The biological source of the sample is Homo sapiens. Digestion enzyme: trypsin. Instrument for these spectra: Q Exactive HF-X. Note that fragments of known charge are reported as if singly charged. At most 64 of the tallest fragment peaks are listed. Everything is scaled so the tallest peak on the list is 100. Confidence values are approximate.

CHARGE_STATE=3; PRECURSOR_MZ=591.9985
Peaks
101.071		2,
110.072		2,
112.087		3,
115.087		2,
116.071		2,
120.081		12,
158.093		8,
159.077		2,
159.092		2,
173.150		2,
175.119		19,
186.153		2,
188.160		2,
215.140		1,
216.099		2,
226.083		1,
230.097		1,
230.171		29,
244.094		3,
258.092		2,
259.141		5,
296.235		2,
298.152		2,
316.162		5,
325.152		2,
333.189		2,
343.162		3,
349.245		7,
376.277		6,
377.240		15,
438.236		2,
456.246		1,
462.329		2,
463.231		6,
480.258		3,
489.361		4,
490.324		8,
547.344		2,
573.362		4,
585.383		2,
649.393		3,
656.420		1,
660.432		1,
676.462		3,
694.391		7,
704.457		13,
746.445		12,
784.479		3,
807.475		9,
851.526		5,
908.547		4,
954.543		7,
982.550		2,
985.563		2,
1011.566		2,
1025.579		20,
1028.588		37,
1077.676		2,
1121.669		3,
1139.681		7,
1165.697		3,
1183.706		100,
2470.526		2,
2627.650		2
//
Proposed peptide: ENVIMSQILPC(cam)IK(tmt) (0.90)
Modifications: carbamidomethylation on C11 and a TMT 6/10/11-plex tag on K13
Theoretical neutral mass: 1772.9732 Da
Bonds covered: 7 of 12
Protein: Serine/threonine-protein phosphatase 2A 65 kDa regulatory subunit A alpha isoform (PPP2R1A, P30153)
Neutral mass: 1772.974 Da
Residues the ladder does not order: E1-N2, M5-L9
Fragment annotation:
376.277 y1
489.361 y2
649.393 y3
746.445 y4
244.094 b2
343.162 b3
456.246 b4
226.083 b2-H2O
325.152 b3-H2O
438.236 b4-H2O
216.099 a2
101.071 immonium Q
230.171 tag ion